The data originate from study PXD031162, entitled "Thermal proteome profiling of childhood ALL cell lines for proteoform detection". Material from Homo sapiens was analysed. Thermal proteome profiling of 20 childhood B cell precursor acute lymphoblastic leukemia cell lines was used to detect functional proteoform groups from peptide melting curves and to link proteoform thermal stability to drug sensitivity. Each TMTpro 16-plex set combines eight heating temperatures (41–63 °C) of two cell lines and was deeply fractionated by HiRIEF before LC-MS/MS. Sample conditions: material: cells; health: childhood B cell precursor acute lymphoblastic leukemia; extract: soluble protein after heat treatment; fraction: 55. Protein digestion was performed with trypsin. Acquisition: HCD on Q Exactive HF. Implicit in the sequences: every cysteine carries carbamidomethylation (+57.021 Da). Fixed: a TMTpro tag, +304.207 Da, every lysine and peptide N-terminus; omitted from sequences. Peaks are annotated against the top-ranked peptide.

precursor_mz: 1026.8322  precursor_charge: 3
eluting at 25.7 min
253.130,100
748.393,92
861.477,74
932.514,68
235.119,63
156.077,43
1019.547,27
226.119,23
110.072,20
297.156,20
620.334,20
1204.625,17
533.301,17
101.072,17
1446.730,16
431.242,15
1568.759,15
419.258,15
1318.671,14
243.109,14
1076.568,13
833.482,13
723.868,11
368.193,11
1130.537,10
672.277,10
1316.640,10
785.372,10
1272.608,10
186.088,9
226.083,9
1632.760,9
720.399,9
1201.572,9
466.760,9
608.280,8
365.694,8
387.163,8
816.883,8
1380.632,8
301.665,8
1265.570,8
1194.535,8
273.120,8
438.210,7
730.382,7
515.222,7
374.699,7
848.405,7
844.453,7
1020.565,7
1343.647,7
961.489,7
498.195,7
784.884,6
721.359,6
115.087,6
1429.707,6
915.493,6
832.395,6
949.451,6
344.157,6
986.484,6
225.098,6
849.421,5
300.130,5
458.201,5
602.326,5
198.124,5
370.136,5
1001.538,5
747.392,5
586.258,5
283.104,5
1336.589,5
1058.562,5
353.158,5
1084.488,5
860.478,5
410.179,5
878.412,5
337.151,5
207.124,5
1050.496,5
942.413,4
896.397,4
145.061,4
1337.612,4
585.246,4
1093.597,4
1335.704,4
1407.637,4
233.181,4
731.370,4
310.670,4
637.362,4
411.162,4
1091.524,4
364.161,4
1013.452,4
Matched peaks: 156.08 y1; 253.13 y2; 438.21 y4; 585.25 y5; 672.28 y6; 1194.54 y11; 1265.57 y12; 1407.64 y14; 1632.76 y16; 816.88 y16²⁺; 419.26 b1; 533.30 b2; 620.33 b3; 748.39 b4; 861.48 b5; 932.51 b6; 1019.55 b7; 1076.57 b8; 1204.63 b9; 1318.67 b10; 1446.73 b11; 235.12 y2-H2O; 364.16 y3-NH3; 608.28 y6-CH4SO; 849.42 y8-CH4SO; 896.40 y8-NH3; 986.48 y9-CH4SO; 1130.54 y11-CH4SO; 1201.57 y12-CH4SO; 1272.61 y13-CH4SO; 1343.65 y14-CH4SO; 1568.76 y16-CH4SO; 784.88 y16-CH4SO²⁺; 602.33 b3-H2O; 730.38 b4-H2O; 731.37 b4-NH3; 844.45 b5-NH3; 915.49 b6-NH3; 1001.54 b7-H2O; 1058.56 b8-H2O; 1429.71 b11-NH3; 720.40 a4; 833.48 a5; 145.06 SG internal; 186.09 GQ internal; 198.12 QP-CO internal; 225.10 SH internal; 226.12 QP internal; 243.11 QN internal; 273.12 SGQ internal; 297.16 PQA internal; 300.13 GQN internal; 344.16 ASGQ internal; 353.16 SHQ internal; 368.19 PQAA internal; 387.16 SGQN internal; 410.18 GSHQ internal; 101.07 immonium Q; 110.07 immonium H
Candidate peptides:
#1 NNSQIASGQNQPQAAAGSHQLSM[Oxidation]GQPH: very strong
Mods: oxidation on M23; Mass error: +2.9 ppm; Backbone bonds with an ion: 19 of 26; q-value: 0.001; Organism: Homo sapiens; Observed mass: 3077.475 Da; Residues whose order the peaks leave open: P12-Q13, G17-L21, G24-Q25